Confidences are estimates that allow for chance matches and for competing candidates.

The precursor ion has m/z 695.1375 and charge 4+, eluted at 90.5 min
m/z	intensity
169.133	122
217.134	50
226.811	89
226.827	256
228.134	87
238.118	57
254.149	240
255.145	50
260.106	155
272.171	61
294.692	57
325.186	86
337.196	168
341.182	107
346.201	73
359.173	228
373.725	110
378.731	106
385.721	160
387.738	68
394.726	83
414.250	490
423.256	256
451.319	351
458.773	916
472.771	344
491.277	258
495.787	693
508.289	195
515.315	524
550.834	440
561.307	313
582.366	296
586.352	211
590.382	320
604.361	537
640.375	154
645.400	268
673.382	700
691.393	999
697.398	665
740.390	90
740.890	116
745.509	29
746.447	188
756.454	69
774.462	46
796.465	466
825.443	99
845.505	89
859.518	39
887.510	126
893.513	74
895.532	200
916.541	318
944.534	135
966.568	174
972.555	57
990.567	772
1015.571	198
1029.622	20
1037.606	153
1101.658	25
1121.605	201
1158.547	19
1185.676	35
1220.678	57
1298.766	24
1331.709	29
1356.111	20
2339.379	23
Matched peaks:
451.319  y1
294.692  y2²⁺
645.400  y3
746.447  y4
373.725  y4²⁺
893.513  y5
990.567  y6
495.787  y6²⁺
1121.605  y7
561.307  y7²⁺
1220.678  y8
740.390  y10²⁺
825.443  y12²⁺
491.277  b2
604.361  b3
691.393  b4
887.510  b6
944.534  b7
1015.571  b8
1185.676  b10
1298.766  b11
972.555  y6-H2O
1331.709  y9-NH3
586.352  b3-H2O
673.382  b4-H2O
859.518  a6
916.541  a7
228.134  QV internal
254.149  PVG internal
260.106  MQ internal
325.186  PVGA internal
341.182  SPVG internal
359.173  MQV internal
740.890  y10²⁺ M+1
Candidates, best first:
1) (+304.21)-DAISPVGALGLMQVMPFTGHK(+304.21) 99%
Mods: a TMTpro tag on the N-terminus and a TMTpro tag on K21
Chemical formula: C113[13C]14H207N27[15N]4O33S2
Explained intensity: 52%
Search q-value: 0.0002
Protein: Soluble lytic murein transglycosylase (Bd2711, Q6MJQ8)
Position in protein: 643-663
Measured neutral mass: 2776.521 Da

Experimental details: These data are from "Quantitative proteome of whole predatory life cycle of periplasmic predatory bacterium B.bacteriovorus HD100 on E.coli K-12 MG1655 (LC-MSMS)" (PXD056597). The sample was sourced from Bdellovibrio bacteriovorus HD100. Sample conditions: strain: HD100 and K-12 MG1655; material: cell pellet; genotype: wild type; medium: Ca/HEPES buffer. Digest: trypsin. Tandem mass spectra were obtained on Orbitrap Fusion Lumos.